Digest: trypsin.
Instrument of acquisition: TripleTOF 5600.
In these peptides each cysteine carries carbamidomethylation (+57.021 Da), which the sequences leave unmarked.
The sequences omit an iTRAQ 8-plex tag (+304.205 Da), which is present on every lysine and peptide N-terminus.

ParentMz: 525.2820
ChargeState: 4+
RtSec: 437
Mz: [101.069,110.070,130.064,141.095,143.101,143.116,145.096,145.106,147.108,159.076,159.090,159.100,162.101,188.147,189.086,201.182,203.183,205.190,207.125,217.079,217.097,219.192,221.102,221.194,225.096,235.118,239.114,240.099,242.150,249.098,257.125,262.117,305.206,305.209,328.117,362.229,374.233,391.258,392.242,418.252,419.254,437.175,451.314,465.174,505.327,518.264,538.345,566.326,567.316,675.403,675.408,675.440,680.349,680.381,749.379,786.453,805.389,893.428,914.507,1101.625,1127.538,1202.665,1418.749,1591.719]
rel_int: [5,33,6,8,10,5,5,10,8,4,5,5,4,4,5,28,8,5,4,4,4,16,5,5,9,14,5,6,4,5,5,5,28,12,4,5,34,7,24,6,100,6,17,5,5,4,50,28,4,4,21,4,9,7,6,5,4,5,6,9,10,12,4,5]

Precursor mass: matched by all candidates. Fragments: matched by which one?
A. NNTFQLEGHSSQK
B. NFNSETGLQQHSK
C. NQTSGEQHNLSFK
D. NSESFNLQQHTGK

Chosen: B (NFNSETGLQQHSK). Tally of matched b and y ions: 2 for A, 8 for B, 2 for C and 2 for D.

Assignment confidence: 99%
Peak identities: 101.07 -> immonium Q | 110.07 -> immonium H | 159.08 -> internal TG | 189.09 -> internal SE-CO | 217.08 -> internal SE | 225.10 -> internal HS | 242.15 -> internal LQ | 257.13 -> internal QQ | 262.12 -> internal FN | 305.21 -> intact tag | 391.26 -> a1 | 419.25 -> b1 | 451.31 -> y1 | 538.35 -> y2 | 566.33 -> b2 | 675.41 -> y3 | 749.38 -> b4-H2O | 786.45 -> y4-NH3 | 914.51 -> y5-NH3 | 1101.63 -> y7 | 1202.67 -> y8 | 1418.75 -> y10